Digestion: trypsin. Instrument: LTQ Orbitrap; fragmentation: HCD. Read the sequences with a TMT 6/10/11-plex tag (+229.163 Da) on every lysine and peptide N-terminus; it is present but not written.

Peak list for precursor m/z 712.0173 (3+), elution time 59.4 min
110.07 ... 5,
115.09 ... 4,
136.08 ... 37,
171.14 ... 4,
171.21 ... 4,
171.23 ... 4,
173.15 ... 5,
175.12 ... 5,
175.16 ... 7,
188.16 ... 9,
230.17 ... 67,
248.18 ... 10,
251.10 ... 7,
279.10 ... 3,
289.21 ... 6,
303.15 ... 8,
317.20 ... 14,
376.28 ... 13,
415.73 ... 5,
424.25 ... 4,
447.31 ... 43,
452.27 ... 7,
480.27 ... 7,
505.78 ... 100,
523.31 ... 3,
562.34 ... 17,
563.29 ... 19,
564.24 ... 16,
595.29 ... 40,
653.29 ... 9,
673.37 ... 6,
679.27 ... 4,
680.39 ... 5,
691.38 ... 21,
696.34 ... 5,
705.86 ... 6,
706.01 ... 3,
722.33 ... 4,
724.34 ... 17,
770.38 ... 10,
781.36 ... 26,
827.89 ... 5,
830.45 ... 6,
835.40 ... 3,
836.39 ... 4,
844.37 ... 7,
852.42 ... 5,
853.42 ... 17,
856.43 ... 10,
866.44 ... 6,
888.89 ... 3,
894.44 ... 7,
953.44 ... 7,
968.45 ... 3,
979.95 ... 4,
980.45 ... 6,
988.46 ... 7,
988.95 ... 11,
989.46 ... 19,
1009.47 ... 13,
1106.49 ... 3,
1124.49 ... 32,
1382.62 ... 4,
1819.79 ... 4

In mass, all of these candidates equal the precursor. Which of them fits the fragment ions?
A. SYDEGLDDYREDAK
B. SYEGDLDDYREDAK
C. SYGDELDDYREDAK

Option: A; peptide: SYDEGLDDYREDAK. How many b and y ions match? 20 for A, 16 for B and 16 for C.

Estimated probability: 99%
Peaks accounted for: y6++ 505.78; intact tag 230.17; y2 447.31; b3 595.29; Imm-Y 136.08; b8 1124.49; b5 781.36; y4 691.38; y7++ 563.29; b4 724.34; y3 562.34; int(DYRE) 564.24; b1 317.20; b7 1009.47; y1 376.28; y11++ 770.38; b2 480.27; b12++ 844.37; int(YD-CO) 251.10; b6 894.44; a2 452.27; a6 866.44; y5-NH3 830.45; y10++ 705.86; a1 289.21; y4-H2O 673.37; y12++ 827.89; a4 696.34; y5-NH3++ 415.73; y5++ 424.25; b10++ 722.33; int(YD) 279.10; b8-H2O 1106.49; precursor-H2O+++ 706.01